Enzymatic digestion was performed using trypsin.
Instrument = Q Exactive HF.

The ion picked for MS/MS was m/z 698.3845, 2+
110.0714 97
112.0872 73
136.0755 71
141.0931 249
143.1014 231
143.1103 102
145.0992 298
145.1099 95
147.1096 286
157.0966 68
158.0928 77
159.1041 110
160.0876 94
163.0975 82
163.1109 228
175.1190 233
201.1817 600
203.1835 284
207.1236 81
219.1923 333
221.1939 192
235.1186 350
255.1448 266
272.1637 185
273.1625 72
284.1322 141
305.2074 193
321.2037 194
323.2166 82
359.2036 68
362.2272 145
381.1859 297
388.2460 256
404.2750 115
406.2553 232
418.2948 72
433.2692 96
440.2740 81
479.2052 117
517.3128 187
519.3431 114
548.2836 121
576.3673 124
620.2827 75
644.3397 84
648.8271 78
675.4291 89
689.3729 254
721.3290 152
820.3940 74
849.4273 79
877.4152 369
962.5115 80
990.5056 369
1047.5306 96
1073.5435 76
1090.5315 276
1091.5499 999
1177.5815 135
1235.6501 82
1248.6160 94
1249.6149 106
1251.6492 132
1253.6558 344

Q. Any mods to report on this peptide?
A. Yes. Present: an iTRAQ 8-plex tag on the N-terminus and carbamidomethylation on C7.

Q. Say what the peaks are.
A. 175.1190 = y1, 359.2036 = y3, 620.2827 = y5, 721.3290 = y6, 820.3940 = y7, 877.4152 = y8, 990.5056 = y9, 406.2553 = b1, 519.3431 = b2, 576.3673 = b3, 675.4291 = b4, 158.0928 = y1-NH3, 255.1448 = y2-NH3, 689.3729 = precursor-H2O(2+), 112.0872 = imm. R-NH3

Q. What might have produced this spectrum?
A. (+304.21)-TLGVTTC(+57.02)SPR
Chance of being right: 0.99
Competing matches: none